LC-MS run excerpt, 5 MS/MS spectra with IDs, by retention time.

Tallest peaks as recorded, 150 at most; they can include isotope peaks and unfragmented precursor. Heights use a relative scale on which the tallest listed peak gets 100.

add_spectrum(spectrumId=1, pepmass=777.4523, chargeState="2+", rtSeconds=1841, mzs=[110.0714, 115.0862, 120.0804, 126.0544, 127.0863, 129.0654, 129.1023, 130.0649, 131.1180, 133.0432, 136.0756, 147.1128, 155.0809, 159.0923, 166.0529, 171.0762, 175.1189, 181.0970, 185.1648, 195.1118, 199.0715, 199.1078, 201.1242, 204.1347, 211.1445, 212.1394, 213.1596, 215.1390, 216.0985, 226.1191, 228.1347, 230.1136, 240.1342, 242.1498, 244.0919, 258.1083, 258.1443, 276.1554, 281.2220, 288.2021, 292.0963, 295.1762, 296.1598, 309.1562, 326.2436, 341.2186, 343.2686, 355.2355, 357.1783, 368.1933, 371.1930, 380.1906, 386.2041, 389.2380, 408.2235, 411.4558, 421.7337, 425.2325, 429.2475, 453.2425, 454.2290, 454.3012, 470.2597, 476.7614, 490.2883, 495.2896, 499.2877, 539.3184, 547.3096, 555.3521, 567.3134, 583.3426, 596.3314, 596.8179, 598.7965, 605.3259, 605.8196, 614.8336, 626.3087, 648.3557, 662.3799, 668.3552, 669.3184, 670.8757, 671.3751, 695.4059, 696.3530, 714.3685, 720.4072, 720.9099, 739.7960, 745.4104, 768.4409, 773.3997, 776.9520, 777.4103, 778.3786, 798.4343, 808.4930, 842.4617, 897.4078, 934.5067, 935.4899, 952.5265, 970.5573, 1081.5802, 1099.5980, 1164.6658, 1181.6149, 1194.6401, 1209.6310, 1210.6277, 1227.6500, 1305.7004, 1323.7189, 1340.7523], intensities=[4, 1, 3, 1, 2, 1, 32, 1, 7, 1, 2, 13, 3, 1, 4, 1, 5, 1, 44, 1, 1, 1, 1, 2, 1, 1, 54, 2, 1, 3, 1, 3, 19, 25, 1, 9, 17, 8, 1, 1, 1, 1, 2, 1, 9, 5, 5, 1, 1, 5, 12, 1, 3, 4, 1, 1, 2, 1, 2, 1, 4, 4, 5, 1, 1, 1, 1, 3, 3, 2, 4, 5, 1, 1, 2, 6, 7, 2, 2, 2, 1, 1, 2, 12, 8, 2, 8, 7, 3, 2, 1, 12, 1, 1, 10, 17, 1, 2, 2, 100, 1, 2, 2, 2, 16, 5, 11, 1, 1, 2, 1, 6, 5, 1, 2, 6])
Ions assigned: 147.1128 y1; 276.1554 y2; 389.2380 y3; 490.2883 y4; 547.3096 y5; 648.3557 y6; 745.4104 y7; 842.4617 y8; 421.7337 y8(2+); 970.5573 y9; 1099.5980 y10; 1227.6500 y11; 1340.7523 y12; 670.8757 y12(2+); 720.4072 y13(2+); 213.1596 b2; 326.2436 b3; 454.3012 b4; 583.3426 b5; 808.4930 b7; 1164.6658 b11; 129.1023 y1-18; 258.1443 y2-18; 1081.5802 y10-18; 1210.6277 y11-17; 605.3259 y11-18(2+); 605.8196 y11-17(2+); 1323.7189 y12-17; 495.2896 b9-17(2+); 185.1648 a2; 555.3521 a5; 768.4409 p-17(2+); 776.9520 p(2+); 181.0970 PT-18 internal; 195.1118 PP internal; 199.1078 PT internal; 215.1390 TL internal; 230.1136 QE-28 internal; 242.1498 LQ internal; 258.1083 QE internal; 296.1598 PPT internal; 341.2186 VLQ internal; 357.1783 PTGT internal; 368.1933 QEK-18 internal; 371.1930 LQE internal; 386.2041 QEK internal; 454.2290 PPTGT internal; 470.2597 VLQE internal; 499.2877 LQEK internal; 567.3134 PPTGTL internal; 671.3751 y12(2+) isotope; 720.9099 y13(2+) isotope
Best hit: LVLQEKPPTGTLEK with an M+1 precursor
Probability: 99%
Could also be: -
PTMs: none
Neutral mass: 1552.890 Da (M+1 peak)

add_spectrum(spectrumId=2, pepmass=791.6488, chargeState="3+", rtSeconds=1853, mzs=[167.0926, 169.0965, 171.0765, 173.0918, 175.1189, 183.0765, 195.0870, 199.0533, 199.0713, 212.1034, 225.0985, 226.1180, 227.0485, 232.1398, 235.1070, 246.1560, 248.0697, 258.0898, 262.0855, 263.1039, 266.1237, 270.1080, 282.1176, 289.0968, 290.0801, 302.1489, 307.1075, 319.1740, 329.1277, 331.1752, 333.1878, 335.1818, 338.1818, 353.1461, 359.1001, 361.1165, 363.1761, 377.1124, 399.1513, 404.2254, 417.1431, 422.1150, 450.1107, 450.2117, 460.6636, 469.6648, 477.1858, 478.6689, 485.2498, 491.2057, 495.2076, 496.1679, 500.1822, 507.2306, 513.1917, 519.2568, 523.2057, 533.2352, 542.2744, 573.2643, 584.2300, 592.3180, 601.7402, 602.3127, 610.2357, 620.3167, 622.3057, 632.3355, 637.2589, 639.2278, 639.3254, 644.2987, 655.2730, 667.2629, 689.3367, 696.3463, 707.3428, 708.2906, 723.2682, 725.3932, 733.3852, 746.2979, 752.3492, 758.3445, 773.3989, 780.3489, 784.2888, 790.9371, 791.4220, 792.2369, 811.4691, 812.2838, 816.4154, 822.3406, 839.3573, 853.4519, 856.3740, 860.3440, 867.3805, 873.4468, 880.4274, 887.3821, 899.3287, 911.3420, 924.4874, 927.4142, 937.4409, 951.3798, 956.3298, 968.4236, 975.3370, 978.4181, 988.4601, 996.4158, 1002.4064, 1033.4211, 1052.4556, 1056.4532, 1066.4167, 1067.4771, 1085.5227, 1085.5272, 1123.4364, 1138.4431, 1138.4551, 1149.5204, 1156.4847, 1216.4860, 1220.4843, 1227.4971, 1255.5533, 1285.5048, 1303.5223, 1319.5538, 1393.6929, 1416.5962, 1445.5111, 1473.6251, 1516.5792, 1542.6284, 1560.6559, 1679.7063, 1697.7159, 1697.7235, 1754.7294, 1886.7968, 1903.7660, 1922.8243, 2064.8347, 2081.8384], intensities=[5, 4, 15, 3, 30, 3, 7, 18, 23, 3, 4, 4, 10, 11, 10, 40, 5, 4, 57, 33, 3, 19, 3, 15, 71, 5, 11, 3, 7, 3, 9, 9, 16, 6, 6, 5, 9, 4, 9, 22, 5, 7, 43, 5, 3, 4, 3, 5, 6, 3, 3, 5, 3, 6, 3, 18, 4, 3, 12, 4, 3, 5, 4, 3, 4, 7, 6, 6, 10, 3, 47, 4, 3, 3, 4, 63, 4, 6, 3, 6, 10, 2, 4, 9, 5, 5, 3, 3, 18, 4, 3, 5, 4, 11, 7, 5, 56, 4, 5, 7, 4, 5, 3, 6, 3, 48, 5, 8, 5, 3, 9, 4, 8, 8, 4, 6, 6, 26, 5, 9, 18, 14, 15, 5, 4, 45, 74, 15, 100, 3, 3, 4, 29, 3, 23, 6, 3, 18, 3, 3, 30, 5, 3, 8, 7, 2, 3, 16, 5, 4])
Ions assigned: 175.1189 y1; 338.1818 y2; 485.2498 y3; 542.2744 y4; 639.3254 y5; 696.3463 y6; 856.3740 y7; 927.4142 y8; 1056.4532 y9; 1216.4860 y10; 1303.5223 y11; 1416.5962 y12; 1473.6251 y13; 1560.6559 y14; 1697.7235 y15; 1754.7294 y16; 1922.8243 y18; 290.0801 b2; 450.1107 b3; 812.2838 b7; 956.3298 b9; 478.6689 b9(2+); 1445.5111 b13; 723.2682 b13(2+); 839.3573 y7-17; 1285.5048 y11-18; 1679.7063 y15-18; 2064.8347 y19-18; 1033.4211 y19-17(2+); 469.6648 b9-18(2+); 1138.4431 b11-18; 262.0855 a2; 422.1150 a3; 784.2888 a7; 167.0926 GH-28 internal; 169.0965 PA internal; 195.0870 GH internal; 212.1034 GPG internal; 225.0985 HS internal; 226.1180 PAG internal; 248.0697 SC[Carbamidomethyl] internal; 258.0898 C[Carbamidomethyl]P internal; 266.1237 AGH internal; 282.1176 GHS internal; 289.0968 AC[Carbamidomethyl]G internal; 302.1489 PGF internal; 329.1277 C[Carbamidomethyl]PA internal; 359.1001 SC[Carbamidomethyl]E-18 internal; 361.1165 C[Carbamidomethyl]EA internal; 363.1761 PAGH internal; 377.1124 SC[Carbamidomethyl]E internal; 450.2117 PAGHS internal; 507.2306 PAGHSG internal
Best hit: C[Carbamidomethyl]EC[Carbamidomethyl]PAGHSGLSC[Carbamidomethyl]EAC[Carbamidomethyl]GPGFYR with an M+1 precursor
Probability: 99%
Could also be: -
PTMs: carbamidomethylation on C1, carbamidomethylation on C3, carbamidomethylation on C12 and carbamidomethylation on C15
Neutral mass: 2371.925 Da (M+1 peak)

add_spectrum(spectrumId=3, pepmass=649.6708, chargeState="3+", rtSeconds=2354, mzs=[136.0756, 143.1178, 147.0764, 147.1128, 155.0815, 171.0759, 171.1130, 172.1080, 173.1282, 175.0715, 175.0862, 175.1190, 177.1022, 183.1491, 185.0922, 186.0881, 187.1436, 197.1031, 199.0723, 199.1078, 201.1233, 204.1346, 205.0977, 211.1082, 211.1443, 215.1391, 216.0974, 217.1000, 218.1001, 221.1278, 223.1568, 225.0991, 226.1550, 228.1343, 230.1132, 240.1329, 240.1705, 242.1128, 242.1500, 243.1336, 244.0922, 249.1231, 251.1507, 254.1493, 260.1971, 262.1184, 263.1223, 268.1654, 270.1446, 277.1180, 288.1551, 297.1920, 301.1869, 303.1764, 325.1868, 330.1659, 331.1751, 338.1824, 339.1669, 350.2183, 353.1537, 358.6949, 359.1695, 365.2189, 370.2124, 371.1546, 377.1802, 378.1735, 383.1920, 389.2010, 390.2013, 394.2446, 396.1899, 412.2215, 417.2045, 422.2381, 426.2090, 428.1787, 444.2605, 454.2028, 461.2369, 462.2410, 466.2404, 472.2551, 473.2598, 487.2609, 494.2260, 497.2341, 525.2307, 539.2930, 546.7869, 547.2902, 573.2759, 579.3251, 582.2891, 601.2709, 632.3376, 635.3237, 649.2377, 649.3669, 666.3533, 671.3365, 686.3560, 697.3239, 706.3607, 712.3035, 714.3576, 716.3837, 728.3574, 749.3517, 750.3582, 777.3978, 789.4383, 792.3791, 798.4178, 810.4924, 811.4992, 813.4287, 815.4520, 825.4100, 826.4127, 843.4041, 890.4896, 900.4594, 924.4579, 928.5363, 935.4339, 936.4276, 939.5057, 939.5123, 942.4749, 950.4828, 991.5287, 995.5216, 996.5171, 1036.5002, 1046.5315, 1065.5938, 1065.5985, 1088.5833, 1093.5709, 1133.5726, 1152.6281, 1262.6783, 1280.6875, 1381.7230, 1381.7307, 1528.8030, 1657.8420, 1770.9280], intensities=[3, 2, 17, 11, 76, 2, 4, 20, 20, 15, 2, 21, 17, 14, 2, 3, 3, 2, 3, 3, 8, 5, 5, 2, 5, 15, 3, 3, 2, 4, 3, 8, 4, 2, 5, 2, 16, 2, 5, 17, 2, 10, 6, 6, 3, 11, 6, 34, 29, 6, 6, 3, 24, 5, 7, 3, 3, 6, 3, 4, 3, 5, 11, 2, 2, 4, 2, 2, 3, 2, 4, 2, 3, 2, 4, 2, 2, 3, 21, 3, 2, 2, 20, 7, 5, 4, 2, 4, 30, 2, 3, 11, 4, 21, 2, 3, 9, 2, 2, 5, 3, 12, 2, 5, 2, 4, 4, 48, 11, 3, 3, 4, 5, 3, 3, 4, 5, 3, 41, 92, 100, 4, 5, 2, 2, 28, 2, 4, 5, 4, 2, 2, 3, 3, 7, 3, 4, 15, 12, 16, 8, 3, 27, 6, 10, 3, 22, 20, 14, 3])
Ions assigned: 175.1190 y1; 303.1764 y2; 466.2404 y3; 579.3251 y4; 716.3837 y5; 358.6949 y5(2+); 815.4520 y6; 928.5363 y7; 1065.5938 y8; 1152.6281 y9; 1280.6875 y10; 1381.7307 y11; 1528.8030 y12; 1657.8420 y13; 1770.9280 y14; 175.0715 b2; 288.1551 b3; 798.4178 y6-17; 1262.6783 y10-18; 632.3376 y10-17(2+); 270.1446 b3-18; 147.0764 a2; 330.1659 SLE internal; 338.1824 SHL internal; 350.2183 HLV internal; 353.1537 QSH internal; 359.1695 FTQ-18 internal; 377.1802 FTQ internal; 390.2013 LEF internal; 454.2028 TQSH internal; 136.0756 immonium Y
Best hit: SSLEFTQSHLVHLYQR with an M+2 precursor
Probability: 99%
Could also be: -
PTMs: none
Taxon: Canis lupus
Neutral mass: 1945.991 Da (M+2 peak)

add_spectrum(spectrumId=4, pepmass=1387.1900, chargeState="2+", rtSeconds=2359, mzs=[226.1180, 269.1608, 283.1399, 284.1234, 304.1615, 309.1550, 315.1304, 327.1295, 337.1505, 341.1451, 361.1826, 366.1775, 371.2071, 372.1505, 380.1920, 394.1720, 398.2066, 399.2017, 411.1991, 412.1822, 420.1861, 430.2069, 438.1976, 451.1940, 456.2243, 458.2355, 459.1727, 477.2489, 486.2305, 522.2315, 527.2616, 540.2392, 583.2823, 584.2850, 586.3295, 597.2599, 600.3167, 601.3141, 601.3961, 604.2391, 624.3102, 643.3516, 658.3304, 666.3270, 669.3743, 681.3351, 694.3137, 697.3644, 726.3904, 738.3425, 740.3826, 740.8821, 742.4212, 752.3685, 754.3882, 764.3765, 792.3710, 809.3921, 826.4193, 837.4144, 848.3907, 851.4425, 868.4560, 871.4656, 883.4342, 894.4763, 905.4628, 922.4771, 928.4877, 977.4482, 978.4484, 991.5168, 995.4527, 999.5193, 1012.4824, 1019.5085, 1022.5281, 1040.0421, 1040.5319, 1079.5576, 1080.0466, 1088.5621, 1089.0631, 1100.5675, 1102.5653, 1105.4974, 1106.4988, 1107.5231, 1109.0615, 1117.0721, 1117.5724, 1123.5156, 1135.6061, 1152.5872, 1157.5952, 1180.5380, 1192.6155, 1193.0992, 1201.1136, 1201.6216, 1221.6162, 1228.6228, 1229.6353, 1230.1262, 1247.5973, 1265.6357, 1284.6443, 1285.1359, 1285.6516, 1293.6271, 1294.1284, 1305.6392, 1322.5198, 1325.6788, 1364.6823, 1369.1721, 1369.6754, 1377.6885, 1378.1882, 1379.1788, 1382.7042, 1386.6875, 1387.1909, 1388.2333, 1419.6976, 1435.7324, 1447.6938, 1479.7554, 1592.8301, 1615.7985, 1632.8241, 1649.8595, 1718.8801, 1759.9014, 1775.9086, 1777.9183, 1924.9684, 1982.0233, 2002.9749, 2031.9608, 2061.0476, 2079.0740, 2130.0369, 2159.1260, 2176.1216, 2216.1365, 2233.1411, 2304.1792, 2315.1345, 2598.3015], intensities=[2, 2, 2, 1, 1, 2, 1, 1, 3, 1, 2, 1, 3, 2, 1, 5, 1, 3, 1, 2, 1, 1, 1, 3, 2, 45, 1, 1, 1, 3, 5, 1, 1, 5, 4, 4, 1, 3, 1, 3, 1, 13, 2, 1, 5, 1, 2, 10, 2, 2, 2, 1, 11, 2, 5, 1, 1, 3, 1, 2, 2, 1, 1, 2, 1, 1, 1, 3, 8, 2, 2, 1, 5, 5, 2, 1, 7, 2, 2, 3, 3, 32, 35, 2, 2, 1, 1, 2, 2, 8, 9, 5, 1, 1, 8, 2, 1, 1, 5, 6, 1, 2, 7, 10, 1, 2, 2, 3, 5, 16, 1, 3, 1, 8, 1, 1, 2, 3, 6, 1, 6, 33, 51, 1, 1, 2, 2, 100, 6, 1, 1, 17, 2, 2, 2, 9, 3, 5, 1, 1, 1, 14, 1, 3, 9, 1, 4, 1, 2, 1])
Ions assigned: 304.1615 y2; 361.1826 y3; 458.2355 y4; 586.3295 y5; 643.3516 y6; 742.4212 y7; 871.4656 y8; 928.4877 y9; 999.5193 y10; 1100.5675 y11; 1157.5952 y12; 1228.6228 y13; 1325.6788 y14; 1382.7042 y15; 1479.7554 y16; 740.3826 y16(2+); 1592.8301 y17; 1649.8595 y18; 1777.9183 y19; 1924.9684 y20; 1982.0233 y21; 991.5168 y21(2+); 2079.0740 y22; 1040.0421 y22(2+); 2176.1216 y23; 1088.5621 y23(2+); 2233.1411 y24; 1117.0721 y24(2+); 2304.1792 y25; 1152.5872 y25(2+); 1201.1136 y26(2+); 1229.6353 y27(2+); 315.1304 b3; 372.1505 b4; 540.2392 b6; 597.2599 b7; 694.3137 b8; 848.3907 b10; 995.4527 b11; 1123.5156 b12; 1180.5380 b13; 1293.6271 b14; 1447.6938 b16; 1615.7985 b18; 2130.0369 b24; 2315.1345 b26; 1364.6823 y15-18; 1632.8241 y18-17; 1759.9014 y19-18; 2061.0476 y22-18; 1079.5576 y23-18(2+); 2216.1365 y24-17; 1192.6155 y26-17(2+); 1284.6443 y28-18(2+); 451.1940 b5-18; 522.2315 b6-18; 977.4482 b11-18; 1105.4974 b12-18; 1106.4988 b12-17; 1265.6357 a14; 1419.6976 a16; 1377.6885 p-18(2+); 1386.6875 p(2+); 226.1180 GPA internal; 283.1399 QGP internal; 284.1234 PGE internal; 309.1550 GPPG internal; 380.1920 PGPAG internal; 398.2066 PAGTA internal; 399.2017 PPGF internal; 412.1822 EQGP internal; 430.2069 PGFQ internal; 477.2489 PAGPPG internal; 527.2616 PPGFQ internal; 584.2850 PPGFQG internal; 600.3167 PGFQGL internal; 740.8821 y16(2+) isotope; 978.4484 b11-18 isotope; 1089.0631 y23(2+) isotope; 1117.5724 y24(2+) isotope; 1201.6216 y26(2+) isotope; 1230.1262 y27(2+) isotope; 1285.1359 y28-18(2+) isotope; 1378.1882 p-18(2+) isotope; 1387.1909 p(2+) isotope
Best hit: GEQGPAGPPGFQGLPGPAGTAGEVGKPGER with an M+1 precursor
Probability: 99%
Could also be: -
PTMs: none
Taxon: Canis lupus
Neutral mass: 2772.365 Da (M+1 peak)

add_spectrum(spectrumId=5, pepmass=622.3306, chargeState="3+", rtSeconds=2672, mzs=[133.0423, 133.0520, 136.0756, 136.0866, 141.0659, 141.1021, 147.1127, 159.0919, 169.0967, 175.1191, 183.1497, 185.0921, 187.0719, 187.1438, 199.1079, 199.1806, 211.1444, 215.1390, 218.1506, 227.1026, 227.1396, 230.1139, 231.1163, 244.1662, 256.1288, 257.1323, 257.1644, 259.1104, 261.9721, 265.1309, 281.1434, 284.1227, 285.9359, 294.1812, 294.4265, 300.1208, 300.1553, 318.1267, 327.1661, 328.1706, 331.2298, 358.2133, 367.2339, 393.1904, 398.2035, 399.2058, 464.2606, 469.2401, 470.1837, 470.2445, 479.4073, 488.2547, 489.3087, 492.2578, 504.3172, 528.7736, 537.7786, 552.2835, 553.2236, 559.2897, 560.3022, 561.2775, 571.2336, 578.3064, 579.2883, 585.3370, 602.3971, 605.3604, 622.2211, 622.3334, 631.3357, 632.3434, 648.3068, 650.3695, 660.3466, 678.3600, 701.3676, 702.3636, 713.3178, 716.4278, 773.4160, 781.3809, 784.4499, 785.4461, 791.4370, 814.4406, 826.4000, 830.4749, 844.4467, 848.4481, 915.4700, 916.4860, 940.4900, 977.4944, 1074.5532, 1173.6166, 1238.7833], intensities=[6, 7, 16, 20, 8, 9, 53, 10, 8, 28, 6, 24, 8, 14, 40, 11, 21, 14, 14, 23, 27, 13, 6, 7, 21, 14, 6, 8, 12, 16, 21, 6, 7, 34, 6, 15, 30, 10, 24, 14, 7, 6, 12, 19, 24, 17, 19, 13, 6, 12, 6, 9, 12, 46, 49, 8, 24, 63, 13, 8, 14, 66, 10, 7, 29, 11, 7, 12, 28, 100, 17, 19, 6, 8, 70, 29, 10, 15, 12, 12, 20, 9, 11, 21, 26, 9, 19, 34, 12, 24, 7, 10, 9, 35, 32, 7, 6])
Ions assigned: 147.1127 y1; 294.1812 y2; 504.3172 y4; 605.3604 y5; 848.4481 y8; 977.4944 y9; 265.1309 b2; 393.1904 b3; 492.2578 b4; 579.2883 b5; 678.3600 b6; 791.4370 b7; 1074.5532 b10; 537.7786 b10(2+); 561.2775 b5-18; 281.1434 b5-18(2+); 660.3466 b6-18; 773.4160 b7-18; 528.7736 b10-18(2+); 136.0866 a1; 464.2606 a4; 622.3334 p(3+); 284.1227 PEG internal; 358.2133 PLF internal; 571.2336 PEGGET internal
Best hit: [Delta:H(2)C(2)]-HTQVSVLPEGGETPLFK
Probability: 85%
Could also be: -
PTMs: an acetaldehyde adduct on the N-terminus
Taxon: Canis lupus
Neutral mass: 1863.970 Da

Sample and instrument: The specimen is from Canis lupus familiaris. 48 h serum-free DMEM conditioned medium; TCA/deoxycholate precipitation, DTT/IAA, trypsin digestion; EASY-nLC 1200 C18 2 h gradient; Q Exactive Plus DDA top-12. Proteolysis was carried out with trypsin. Acquisition was done on Q Exactive Plus.